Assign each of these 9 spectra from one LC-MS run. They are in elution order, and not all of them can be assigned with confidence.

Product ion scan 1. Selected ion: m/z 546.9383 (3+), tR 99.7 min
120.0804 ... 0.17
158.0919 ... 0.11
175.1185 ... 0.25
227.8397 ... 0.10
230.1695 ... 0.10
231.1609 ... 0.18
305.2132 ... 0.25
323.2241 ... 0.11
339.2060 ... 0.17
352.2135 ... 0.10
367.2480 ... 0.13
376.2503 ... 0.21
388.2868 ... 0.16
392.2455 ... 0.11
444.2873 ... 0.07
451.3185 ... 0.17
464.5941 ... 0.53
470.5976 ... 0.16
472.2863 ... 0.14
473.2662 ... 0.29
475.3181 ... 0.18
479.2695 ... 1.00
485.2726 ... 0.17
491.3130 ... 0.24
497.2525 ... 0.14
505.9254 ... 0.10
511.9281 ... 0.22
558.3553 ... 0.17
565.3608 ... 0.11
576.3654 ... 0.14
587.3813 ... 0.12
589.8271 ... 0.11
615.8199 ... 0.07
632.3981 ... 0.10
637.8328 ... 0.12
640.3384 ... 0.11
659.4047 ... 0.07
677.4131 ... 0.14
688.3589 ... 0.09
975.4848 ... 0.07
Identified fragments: no assignments
Likeliest peptide: unknown
Observed mass: 1637.793 Da

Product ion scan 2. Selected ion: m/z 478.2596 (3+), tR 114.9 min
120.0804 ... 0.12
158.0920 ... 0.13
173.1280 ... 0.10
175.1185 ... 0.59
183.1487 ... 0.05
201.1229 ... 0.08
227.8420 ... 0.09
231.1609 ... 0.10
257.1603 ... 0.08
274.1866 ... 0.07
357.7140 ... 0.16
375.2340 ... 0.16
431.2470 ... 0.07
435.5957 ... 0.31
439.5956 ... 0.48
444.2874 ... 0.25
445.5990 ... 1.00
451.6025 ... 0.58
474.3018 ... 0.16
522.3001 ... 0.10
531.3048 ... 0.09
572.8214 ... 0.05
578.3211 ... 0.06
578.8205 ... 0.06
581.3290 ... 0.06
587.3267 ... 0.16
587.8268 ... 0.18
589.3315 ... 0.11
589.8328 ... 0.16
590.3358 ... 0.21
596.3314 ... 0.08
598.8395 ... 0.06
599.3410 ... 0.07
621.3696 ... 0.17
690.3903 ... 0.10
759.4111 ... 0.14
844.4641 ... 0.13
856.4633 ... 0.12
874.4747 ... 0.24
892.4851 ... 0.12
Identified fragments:
y1 +R: 175.1185
y2 +V: 274.1866
y3 +T: 375.2340
y4 +V: 474.3018
y5 +F: 621.3696
b1++ +[+304.2071]-R: 231.1609
y1-NH3: 158.0920
y2-NH3: 257.1603
y6-H3PO4: 690.3903
y8-H3PO4: 874.4747
b4-H3PO4++: 357.7140
b5-H3PO4++: 431.2470
b7-H3PO4++: 531.3048
precursor-H3PO4+++: 445.5990
internal VT-CO: 173.1280
internal VT: 201.1229
F immonium: 120.0804
Likeliest peptide: [+304.2071]-RPSS[+79.9663]FVTVR [0.90]; else [+304.2071]-RPS[+79.9663]SFVTVR [0.10]
The doubt is over which residue is modified.
Source protein: Unconventional myosin-IXb (MYO9B, Q13459); Observed mass: 1431.757 Da

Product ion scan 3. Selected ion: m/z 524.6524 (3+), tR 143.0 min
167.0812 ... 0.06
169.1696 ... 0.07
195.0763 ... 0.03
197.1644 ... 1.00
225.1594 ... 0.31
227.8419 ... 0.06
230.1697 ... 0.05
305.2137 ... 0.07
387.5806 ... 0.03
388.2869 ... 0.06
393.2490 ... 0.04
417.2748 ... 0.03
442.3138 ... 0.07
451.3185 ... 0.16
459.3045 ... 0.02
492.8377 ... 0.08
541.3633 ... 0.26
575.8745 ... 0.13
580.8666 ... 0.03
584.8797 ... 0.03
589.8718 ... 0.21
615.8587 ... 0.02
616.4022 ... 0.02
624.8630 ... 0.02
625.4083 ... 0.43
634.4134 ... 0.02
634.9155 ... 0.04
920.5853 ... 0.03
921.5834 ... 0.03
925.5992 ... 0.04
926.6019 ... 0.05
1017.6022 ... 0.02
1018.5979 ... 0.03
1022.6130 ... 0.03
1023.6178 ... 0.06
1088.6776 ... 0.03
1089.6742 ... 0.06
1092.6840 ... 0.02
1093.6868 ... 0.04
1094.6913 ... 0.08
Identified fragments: no assignments
Likeliest peptide: no reliable match
Observed mass: 1570.935 Da

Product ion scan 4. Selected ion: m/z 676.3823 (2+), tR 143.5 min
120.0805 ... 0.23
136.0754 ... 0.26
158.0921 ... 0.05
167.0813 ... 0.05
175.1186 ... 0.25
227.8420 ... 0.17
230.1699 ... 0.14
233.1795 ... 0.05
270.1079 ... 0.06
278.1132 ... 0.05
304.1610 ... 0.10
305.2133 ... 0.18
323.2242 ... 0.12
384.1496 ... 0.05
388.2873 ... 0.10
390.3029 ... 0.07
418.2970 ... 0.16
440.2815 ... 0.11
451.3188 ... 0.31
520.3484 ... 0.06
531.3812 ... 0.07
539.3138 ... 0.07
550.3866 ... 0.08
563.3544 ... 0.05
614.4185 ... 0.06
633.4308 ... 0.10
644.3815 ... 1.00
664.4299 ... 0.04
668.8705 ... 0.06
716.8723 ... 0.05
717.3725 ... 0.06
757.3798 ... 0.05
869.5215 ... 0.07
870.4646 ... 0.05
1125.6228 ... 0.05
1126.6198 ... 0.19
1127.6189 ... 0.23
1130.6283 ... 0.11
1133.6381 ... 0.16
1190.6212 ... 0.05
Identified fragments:
y1 +R: 175.1186
y2 +E: 304.1610
b1 +[+304.2071]-L: 418.2970
b2 +L: 531.3812
y1-NH3: 158.0921
y7-CH4SO: 757.3798
y8-CH4SO: 870.4646
b3-CH4SO: 614.4185
a1: 390.3029
precursor-CH4SO++: 644.3815
cleaved tag: 305.2133
Likeliest peptide: [+304.2071]-LLM[+15.9949]IAGEER [0.65]
Observed mass: 1350.750 Da

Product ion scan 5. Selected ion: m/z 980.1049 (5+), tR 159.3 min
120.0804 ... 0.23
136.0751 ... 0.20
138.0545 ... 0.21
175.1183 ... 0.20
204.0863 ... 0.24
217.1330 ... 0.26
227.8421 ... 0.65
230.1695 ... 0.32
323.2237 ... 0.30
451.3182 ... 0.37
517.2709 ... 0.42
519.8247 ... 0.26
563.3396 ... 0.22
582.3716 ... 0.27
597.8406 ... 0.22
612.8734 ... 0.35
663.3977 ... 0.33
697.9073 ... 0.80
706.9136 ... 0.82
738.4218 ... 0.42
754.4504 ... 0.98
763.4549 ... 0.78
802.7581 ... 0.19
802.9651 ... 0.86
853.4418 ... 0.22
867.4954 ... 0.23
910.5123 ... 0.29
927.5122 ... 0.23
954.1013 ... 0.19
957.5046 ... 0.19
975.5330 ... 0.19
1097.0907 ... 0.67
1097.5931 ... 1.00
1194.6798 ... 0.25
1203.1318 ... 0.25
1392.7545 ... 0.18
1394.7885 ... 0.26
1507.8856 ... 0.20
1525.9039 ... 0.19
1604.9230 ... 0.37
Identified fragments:
y1 +R: 175.1183
y5: 517.2709
y9: 1194.6798
y9++: 597.8406
y11 +TV: 1394.7885
y13 +PL: 1604.9230
y13++: 802.9651
y15++ +SQ: 910.5123
y18++ +PFE: 1097.0907
y20++ +PD: 1203.1318
b4++: 519.8247
b5++ +S: 563.3396
b6++ +V: 612.8734
b7++ +T: 663.3977
b8++ +S: 706.9136
b9 +L: 1525.9039
b9++: 763.4549
F immonium: 120.0804
y18++ isotope: 1097.5931
Likeliest peptide: [+304.2071]-K[+304.2071]TAESVTSLPSQNNGTTS[+79.9663]PDPFESQPLTVASSK[+304.2071]PSSAR [0.65]; else [+304.2071]-K[+304.2071]TAESVTSLPS[+79.9663]QNNGTTSPDPFESQPLTVASSK[+304.2071]PSSAR [0.10]; else [+304.2071]-K[+304.2071]TAESVTSLPSQNNGT[+79.9663]TSPDPFESQPLTVASSK[+304.2071]PSSAR [0.05]; else [+304.2071]-K[+304.2071]TAESVTSLPSQNNGTT[+79.9663]SPDPFESQPLTVASSK[+304.2071]PSSAR [0.05]
The doubt is over which residue is modified.
Source protein: Epsin-2 (EPN2, O95208); Observed mass: 4895.488 Da

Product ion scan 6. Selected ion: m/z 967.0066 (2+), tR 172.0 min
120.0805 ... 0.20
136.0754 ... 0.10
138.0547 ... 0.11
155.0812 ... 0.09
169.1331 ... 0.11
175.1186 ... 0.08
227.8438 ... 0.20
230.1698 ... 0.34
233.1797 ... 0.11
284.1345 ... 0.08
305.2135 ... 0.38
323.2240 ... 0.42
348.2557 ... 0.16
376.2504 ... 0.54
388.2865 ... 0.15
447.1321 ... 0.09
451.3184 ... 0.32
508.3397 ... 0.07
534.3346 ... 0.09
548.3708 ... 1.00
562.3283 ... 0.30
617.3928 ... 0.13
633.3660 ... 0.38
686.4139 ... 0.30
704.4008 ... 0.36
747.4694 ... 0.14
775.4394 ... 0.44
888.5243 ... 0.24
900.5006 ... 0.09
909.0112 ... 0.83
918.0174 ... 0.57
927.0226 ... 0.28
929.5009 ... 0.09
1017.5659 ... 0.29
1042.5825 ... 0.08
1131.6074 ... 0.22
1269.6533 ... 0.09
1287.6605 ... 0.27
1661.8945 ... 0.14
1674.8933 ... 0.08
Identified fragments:
y1 +K[+304.2071]: 451.3184
y2 +P: 548.3708
b1 +[+304.2071]-A: 376.2504
b2 +W: 562.3283
b3 +A: 633.3660
b4 +A: 704.4008
b5 +A: 775.4394
b6 +L: 888.5243
b7 +E: 1017.5659
b8 +N: 1131.6074
y3-H3PO4: 617.3928
b10-H3PO4: 1287.6605
a1: 348.2557
a2: 534.3346
precursor-H3PO4++: 918.0174
cleaved tag: 305.2135
Likeliest peptide: [+304.2071]-AWAAALENSS[+79.9663]PK[+304.2071] [0.95]
Source protein: Peroxisome proliferator-activated receptor gamma coactivator-related protein 1 (PPRC1, Q5VV67); Observed mass: 1931.999 Da

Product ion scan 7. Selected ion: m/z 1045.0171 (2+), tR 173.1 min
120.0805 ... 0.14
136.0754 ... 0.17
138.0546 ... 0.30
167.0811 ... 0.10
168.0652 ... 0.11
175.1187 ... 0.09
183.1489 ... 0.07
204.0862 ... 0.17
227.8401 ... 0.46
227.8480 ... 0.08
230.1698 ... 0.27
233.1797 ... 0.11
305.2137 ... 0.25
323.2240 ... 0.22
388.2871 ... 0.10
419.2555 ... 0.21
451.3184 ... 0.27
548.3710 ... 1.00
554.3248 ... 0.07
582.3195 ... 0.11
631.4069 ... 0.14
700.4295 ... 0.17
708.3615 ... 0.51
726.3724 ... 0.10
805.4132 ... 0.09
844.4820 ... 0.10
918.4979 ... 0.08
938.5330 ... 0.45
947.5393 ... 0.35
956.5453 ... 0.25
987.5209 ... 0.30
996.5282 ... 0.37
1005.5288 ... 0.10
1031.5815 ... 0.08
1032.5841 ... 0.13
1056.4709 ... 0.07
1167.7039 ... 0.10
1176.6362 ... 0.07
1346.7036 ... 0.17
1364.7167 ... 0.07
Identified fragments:
y1 +K[+304.2071]: 451.3184
y2 +P: 548.3710
b1 +[+304.2071]-N: 419.2555
b2 +Y: 582.3195
y3-H3PO4: 631.4069
b4-H3PO4: 708.3615
b5-H3PO4: 805.4132
b6-H3PO4: 918.4979
b7-H3PO4: 1031.5815
a2: 554.3248
Y immonium: 136.0754
cleaved tag: 305.2137
Likeliest peptide: [+304.2071]-NYGS[+79.9663]PLISGST[+79.9663]PK[+304.2071] [0.80]; else [+304.2071]-NYGSPLIS[+79.9663]GST[+79.9663]PK[+304.2071] [0.05]; else [+304.2071]-NYGS[+79.9663]PLIS[+79.9663]GSTPK[+304.2071] [0.05]
The doubt is over which residue is modified.
Source protein: Mediator of RNA polymerase II transcription subunit 1 (MED1, Q15648); Observed mass: 2088.020 Da

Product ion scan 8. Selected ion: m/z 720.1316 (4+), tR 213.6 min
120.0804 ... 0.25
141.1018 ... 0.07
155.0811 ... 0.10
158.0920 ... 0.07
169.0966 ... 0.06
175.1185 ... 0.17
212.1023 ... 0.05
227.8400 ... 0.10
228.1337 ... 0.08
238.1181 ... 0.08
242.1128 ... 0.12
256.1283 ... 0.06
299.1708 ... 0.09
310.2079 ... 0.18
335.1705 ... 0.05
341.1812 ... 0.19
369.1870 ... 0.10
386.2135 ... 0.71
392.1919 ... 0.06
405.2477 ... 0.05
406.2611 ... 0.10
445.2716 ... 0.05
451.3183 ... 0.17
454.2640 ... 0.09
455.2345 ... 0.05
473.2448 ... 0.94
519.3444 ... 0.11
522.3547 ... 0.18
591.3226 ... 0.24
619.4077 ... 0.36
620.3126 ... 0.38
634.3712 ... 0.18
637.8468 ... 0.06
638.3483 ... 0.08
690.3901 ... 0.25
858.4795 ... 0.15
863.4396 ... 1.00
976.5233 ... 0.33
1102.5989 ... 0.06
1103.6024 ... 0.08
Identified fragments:
y1 +K[+304.2071]: 451.3183
y2 +A: 522.3547
y3 +P: 619.4077
y3++: 310.2079
b2 +[+42.0106]-AQ: 242.1128
b3 +V: 341.1812
b4 +L: 454.2640
b5 +H: 591.3226
b6 +V: 690.3901
b8 +PA: 858.4795
b10 +PF: 1102.5989
internal PGT-H2O: 238.1181
internal PGT: 256.1283
F immonium: 120.0804
b10 isotope: 1103.6024
Likeliest peptide: [+42.0106]-AQVLHVPAPFPGTPGPAS[+79.9663]PPAFPAK[+304.2071] [0.60]; else [+42.0106]-AQVLHVPAPFPGT[+79.9663]PGPASPPAFPAK[+304.2071] [0.30]
The doubt is over which residue is modified.
Source protein: KN motif and ankyrin repeat domain-containing protein 2 (KANK2, Q63ZY3); Observed mass: 2876.497 Da

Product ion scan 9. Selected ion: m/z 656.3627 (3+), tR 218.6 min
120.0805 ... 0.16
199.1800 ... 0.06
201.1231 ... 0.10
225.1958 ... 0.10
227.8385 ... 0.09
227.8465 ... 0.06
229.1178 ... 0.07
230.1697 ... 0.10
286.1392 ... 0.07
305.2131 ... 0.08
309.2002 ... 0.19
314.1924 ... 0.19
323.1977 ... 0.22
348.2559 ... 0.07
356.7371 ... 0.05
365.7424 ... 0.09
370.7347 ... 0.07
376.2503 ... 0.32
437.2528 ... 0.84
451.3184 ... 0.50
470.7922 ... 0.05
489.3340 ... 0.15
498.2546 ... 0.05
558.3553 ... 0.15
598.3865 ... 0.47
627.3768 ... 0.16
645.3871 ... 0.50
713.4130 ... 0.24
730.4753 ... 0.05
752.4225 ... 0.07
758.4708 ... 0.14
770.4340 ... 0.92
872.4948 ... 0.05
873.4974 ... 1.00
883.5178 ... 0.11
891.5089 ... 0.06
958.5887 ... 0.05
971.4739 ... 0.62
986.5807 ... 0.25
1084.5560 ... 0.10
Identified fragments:
y1 +K[+304.2071]: 451.3184
y2 +F: 598.3865
y3 +D: 713.4130
y4 +G: 770.4340
y5 +L: 883.5178
b1 +[+304.2071]-A: 376.2503
b2 +I: 489.3340
b6: 971.4739
b7 +L: 1084.5560
y4-H2O: 752.4225
b3-H3PO4: 558.3553
b4-H3PO4: 645.3871
b5-H3PO4: 758.4708
b6-H3PO4: 873.4974
b7-H3PO4: 986.5807
a1: 348.2559
internal SL: 201.1231
internal LD: 229.1178
internal LGD: 286.1392
F immonium: 120.0805
cleaved tag: 305.2131
Likeliest peptide: [+304.2071]-AIS[+79.9663]SLDLLGDFK[+304.2071] [0.80]; else [+304.2071]-AISS[+79.9663]LDLLGDFK[+304.2071] [0.15]
The doubt is over which residue is modified.
Source protein: Protein Shroom4 (SHROOM4, Q9ULL8); Observed mass: 1966.066 Da

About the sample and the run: The sample material stems from Homo sapiens. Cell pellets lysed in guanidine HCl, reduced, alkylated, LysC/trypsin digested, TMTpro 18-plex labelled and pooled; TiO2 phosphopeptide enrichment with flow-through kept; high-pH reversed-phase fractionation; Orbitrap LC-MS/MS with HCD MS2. Recorded for this sample: method: TMTpro 18-plex, Orbitrap HCD MS2. Proteolytic enzyme: trypsin. Ion dissociation was performed by HCD.